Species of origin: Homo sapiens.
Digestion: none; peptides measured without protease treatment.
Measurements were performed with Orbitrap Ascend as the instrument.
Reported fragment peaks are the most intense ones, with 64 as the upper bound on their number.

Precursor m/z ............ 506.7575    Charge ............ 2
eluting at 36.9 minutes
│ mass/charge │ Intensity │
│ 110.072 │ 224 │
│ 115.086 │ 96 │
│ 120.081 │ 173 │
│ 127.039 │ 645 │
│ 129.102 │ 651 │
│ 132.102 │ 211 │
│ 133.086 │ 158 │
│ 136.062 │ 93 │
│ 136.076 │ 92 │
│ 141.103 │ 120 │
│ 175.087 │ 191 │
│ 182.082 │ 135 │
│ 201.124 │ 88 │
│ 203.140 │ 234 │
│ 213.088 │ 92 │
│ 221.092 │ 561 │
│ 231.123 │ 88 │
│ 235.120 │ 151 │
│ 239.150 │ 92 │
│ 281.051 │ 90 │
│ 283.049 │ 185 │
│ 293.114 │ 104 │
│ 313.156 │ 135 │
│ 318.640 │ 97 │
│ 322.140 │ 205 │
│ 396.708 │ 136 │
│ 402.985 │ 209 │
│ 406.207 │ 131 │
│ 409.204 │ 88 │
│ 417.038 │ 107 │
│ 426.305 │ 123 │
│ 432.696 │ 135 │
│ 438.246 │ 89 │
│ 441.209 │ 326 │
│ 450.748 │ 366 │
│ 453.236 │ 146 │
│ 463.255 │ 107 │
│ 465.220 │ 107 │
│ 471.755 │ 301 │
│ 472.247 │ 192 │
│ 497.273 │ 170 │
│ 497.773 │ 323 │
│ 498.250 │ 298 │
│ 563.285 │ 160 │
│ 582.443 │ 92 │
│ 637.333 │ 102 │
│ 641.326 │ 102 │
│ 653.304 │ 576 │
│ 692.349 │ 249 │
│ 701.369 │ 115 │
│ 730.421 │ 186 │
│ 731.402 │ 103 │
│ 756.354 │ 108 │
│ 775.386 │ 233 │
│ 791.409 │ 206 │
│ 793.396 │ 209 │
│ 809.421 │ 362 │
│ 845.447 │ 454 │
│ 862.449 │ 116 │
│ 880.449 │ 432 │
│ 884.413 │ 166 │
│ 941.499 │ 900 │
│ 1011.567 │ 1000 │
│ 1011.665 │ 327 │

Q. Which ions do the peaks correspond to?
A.
110.072,imm(H)
132.102,y1
239.150,b2-H2O
318.640,b6-NH3^2
432.696,b8-NH3^2
441.209,b8^2
497.273,y4
641.326,y6
653.304,b6
756.354,y7
884.413,y8

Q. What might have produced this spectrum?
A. KQDSGHLDL (very strong)

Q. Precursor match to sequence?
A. The expected m/z is 506.7565, making the error +1.9 ppm.

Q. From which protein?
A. N(6)-adenosine-methyltransferase catalytic subunit METTL3 (METTL3, Q86U44), residues 27 to 35.